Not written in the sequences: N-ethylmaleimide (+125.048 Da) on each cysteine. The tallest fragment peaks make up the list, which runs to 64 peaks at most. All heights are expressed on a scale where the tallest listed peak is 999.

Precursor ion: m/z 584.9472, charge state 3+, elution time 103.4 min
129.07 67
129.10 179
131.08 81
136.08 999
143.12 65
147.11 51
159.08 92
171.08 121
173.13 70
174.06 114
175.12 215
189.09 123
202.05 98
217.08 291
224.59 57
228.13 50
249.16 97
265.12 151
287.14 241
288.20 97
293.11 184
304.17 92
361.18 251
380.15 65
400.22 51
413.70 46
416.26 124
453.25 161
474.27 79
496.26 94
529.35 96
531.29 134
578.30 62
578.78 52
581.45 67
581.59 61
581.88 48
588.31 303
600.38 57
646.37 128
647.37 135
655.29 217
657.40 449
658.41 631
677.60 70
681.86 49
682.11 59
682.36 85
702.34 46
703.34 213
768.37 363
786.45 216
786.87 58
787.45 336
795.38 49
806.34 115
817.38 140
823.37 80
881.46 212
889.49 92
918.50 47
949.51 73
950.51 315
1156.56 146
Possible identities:
* W(+31.99)LQHPEINDGGLGER, probability 0.90
Modifications: dioxidation on W1 | Chemical formula: C75H113N23O26 | Monoisotopic mass: 1751.8227 Da | Matched intensity: 23% | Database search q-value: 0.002 | Order not shown by the fragments: W1-H4, P5-E6
Ions assigned: 175.12 y1, 228.13 GGL internal, 287.14 y2-NH3, 304.17 y2, 361.18 y3, 474.27 y4, 531.29 y5, 578.78 y11^2+, 588.31 y6, 702.34 y13-H2O^2+, 703.34 y7, 795.38 a6, 806.34 b6-NH3, 817.38 y8, 823.37 b6, 1156.56 y11

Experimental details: The sample was obtained from Drosophila melanogaster. Sample conditions: strain: S2R+; material: cells; genotype: control knockdown (lacZ dsRNA). Digested with trypsin. MS2 spectra: HCD, acquired on Q Exactive Plus.